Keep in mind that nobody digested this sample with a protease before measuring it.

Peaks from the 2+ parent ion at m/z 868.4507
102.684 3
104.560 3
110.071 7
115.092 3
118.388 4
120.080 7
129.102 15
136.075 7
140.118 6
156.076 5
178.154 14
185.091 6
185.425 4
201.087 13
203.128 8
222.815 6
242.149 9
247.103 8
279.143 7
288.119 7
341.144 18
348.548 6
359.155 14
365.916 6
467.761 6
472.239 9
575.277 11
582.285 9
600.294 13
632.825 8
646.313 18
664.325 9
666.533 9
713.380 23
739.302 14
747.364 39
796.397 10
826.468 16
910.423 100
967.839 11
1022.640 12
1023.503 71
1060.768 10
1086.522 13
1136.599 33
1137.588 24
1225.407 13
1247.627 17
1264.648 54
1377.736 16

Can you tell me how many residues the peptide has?
Residues: 17.

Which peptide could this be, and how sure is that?
1. AESALQLLYTAKEAGGN (0.99)

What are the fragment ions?
immonium Y 136.08
b2 201.09
LQ internal 242.15
y3 247.10
b3 288.12
b4-H2O 341.14
b4 359.16
b5 472.24
y6 575.28
b6-H2O 582.29
b6 600.29
y12^2 632.83
y7 646.31
b7 713.38
y8 747.36
b8 826.47
y9 910.42
y10 1023.50
y11 1136.60
y12-NH3 1247.63
y12 1264.65
y13 1377.74

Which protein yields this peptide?
Talin 1 (TLN1, A0AAA9RW41), residues 1786 to 1802.

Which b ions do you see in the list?
b2, b3, b4, b5, b6, b7 and b8.

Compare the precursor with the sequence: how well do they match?
From the calculated m/z, 868.4467, an error of +4.6 ppm follows.